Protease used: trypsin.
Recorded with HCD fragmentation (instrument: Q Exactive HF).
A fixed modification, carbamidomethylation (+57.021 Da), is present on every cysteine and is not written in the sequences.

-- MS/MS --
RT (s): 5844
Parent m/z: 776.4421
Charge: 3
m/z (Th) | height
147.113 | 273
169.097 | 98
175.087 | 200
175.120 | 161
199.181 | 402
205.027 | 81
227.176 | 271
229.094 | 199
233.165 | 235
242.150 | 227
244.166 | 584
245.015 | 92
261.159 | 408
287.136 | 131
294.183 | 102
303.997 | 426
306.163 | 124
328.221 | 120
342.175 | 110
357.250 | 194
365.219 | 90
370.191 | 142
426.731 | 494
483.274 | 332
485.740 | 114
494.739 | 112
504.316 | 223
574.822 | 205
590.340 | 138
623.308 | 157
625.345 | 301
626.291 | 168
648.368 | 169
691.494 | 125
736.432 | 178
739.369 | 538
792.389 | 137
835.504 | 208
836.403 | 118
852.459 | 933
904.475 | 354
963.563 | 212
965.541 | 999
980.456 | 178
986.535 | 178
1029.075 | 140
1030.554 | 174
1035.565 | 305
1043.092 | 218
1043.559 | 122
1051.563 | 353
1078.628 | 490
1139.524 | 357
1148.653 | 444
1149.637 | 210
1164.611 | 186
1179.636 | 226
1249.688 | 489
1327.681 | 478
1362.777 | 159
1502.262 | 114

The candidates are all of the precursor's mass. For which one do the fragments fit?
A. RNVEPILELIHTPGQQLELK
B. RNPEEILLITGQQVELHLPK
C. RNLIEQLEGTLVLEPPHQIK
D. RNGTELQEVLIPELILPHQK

B

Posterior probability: 0.99
Ion assignments:
965.541: b8
852.459: b7
244.166: y2
739.369: b6
426.731: b7^2+
1078.628: b9
1249.688: y11
1148.653: y10
199.181: internal IL-28
483.274: b8^2+
625.345: y11^2+
147.113: y1
227.176: internal IL
963.563: y8
835.504: y7
574.822: y10^2+
357.250: y3
736.432: y6
626.291: b5
1362.777: y12
370.191: b6^2+
1029.075: y18^2+
590.340: b10^2+
287.136: internal TGQ
328.221: internal LIT